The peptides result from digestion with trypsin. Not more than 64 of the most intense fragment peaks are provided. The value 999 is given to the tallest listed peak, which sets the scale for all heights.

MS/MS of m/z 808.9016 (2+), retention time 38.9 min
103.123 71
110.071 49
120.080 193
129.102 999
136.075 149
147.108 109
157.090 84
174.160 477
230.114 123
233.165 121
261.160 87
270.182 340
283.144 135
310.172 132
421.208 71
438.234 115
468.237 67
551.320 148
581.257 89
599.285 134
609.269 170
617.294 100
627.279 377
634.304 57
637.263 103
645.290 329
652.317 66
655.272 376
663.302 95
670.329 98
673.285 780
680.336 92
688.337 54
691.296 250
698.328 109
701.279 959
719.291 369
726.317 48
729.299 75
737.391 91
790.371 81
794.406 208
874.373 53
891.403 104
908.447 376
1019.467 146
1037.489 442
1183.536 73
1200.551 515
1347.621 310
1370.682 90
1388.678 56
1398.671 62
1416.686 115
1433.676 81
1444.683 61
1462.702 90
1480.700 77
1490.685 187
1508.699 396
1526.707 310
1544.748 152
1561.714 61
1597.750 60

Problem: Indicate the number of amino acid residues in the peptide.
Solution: It has 14 residues.

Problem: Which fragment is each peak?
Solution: 120.08 = F immonium, 129.10 = a2, 136.08 = Y immonium, 270.18 = b3, 310.17 = y2, 421.21 = y3-NH3, 438.23 = y3, 551.32 = y4, 794.41 = y7, 908.45 = y8, 1037.49 = y9, 1183.54 = y10-NH3, 1200.55 = y10, 1347.62 = y11

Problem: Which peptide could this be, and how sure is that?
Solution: GVIFYENGGELQYK - 99%